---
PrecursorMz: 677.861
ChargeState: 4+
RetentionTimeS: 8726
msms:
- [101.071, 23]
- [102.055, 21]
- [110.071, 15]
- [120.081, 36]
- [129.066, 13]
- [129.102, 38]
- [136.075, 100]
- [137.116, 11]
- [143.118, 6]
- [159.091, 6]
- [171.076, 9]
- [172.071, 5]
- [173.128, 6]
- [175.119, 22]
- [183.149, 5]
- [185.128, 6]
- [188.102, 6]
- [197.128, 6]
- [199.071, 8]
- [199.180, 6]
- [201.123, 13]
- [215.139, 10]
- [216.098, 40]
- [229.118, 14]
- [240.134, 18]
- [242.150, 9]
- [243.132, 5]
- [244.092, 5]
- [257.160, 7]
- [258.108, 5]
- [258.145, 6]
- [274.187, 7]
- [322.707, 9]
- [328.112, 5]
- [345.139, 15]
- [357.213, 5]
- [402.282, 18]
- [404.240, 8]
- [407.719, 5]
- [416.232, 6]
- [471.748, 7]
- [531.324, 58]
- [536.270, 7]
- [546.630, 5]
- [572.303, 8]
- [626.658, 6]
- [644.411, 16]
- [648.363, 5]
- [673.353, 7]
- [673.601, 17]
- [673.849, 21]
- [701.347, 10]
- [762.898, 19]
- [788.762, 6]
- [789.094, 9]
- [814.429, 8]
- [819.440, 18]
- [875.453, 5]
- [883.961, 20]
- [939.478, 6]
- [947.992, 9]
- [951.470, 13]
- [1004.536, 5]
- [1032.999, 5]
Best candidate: TNEKVELQELNDRFANYIEKVR [high, 99%]
Mods: none | Formula: C118H190N34O39 | Explained intensity: 83% | Protein match: Desmin (DES, P17661) | Taxon: Homo sapiens | Observed mass: 2707.415 Da
Marked peaks:
Imm-Y	136.075
y4	531.324
b2	216.098
Imm-F	120.081
Imm-Q	101.071
y1	175.119
precursor-NH3 4+ isotope	673.849
Imm-E	102.055
y14 2+	883.961
y12 2+	762.898
int. EK-H2O	240.134
y3	402.282
y13 2+	819.440
precursor-NH3 4+	673.601
y5	644.411
b3	345.139
int. VE	229.118
int. VE-CO	201.123
b16 2+	951.470
b6	701.347
int. EL-CO	215.139
y5 2+	322.707
y19 3+ isotope	789.094
int. LQ	242.150
y15 2+	947.992
b5	572.303
b2-NH3	199.071
b7	814.429
y6 2+	404.240
y2	274.187
b8 2+	471.748
b9 2+	536.270
precursor-H2O 4+	673.353
y2-NH3	257.160
int. EK	258.145
y19 3+	788.762
a2	188.102
y15-NH3 2+	939.478
b7 2+	407.719
y10 2+	648.363
int. QE	258.108
y14-NH3 2+	875.453
y13 3+	546.630
int. EL	243.132
int. NE	244.092
int. EKV	357.213
b17 2+	1032.999
b3-NH3	328.112
y16 2+	1004.536

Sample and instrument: This one is from Homo sapiens. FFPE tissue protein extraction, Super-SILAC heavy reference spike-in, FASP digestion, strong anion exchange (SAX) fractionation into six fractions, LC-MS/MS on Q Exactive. Recorded for this sample: material: prostate tissue (FFPE radical prostatectomy); extract: whole cell protein extract, SAX fractionated; method: Super-SILAC spike-in reference, Q Exactive. Proteins were cut into peptides with trypsin. Fragmentation mode: HCD.